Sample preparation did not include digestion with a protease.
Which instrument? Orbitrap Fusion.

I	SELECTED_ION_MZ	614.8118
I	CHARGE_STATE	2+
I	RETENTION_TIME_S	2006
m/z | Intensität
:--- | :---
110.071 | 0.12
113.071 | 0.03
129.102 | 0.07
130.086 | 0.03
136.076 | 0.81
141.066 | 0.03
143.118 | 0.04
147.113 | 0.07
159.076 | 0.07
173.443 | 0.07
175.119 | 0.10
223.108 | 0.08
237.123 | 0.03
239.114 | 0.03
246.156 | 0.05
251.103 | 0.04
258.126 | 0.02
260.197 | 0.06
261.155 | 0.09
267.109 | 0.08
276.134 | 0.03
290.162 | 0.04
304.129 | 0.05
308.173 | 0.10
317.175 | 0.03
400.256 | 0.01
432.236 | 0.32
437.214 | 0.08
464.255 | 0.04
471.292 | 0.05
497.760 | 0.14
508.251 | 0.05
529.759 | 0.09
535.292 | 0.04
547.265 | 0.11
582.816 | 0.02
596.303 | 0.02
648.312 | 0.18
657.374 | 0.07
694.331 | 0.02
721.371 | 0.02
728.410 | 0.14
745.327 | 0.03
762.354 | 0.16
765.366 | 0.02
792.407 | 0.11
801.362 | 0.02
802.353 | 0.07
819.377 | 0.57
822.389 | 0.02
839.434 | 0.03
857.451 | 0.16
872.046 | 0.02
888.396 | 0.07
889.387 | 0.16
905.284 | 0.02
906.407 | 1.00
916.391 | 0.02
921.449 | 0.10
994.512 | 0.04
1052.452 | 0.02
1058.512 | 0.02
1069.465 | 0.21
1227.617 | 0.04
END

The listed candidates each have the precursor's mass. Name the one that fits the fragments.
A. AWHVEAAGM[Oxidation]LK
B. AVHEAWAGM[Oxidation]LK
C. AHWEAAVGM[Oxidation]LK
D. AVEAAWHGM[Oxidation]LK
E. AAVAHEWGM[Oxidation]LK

Choice B (AVHEAWAGM[Oxidation]LK). A count of matched b and y ions gives 8 for A, 15 for B, 5 for C, 7 for D and 5 for E.

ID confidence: almost certain, 99%
Identified fragments: immonium H = 110.071, y1-H2O = 129.102, y1-NH3 = 130.086, a2 = 143.118, y1 = 147.113, y2 = 260.197, b3-H2O = 290.162, b3 = 308.173, y4-CH4SO = 400.256, b4 = 437.214, y4 = 464.255, y5-CH4SO = 471.292, y9-CH4SO^2 = 497.760, b5 = 508.251, y9^2 = 529.759, y5 = 535.292, parent-CH4SO^2 = 582.816, y6-CH4SO = 657.374, b6 = 694.331, y6 = 721.371, y7-CH4SO = 728.410, b7 = 765.366, y7 = 792.407, b8 = 822.389, y8-CH4SO = 857.451, y8 = 921.449, y9-CH4SO = 994.512, y9 = 1058.512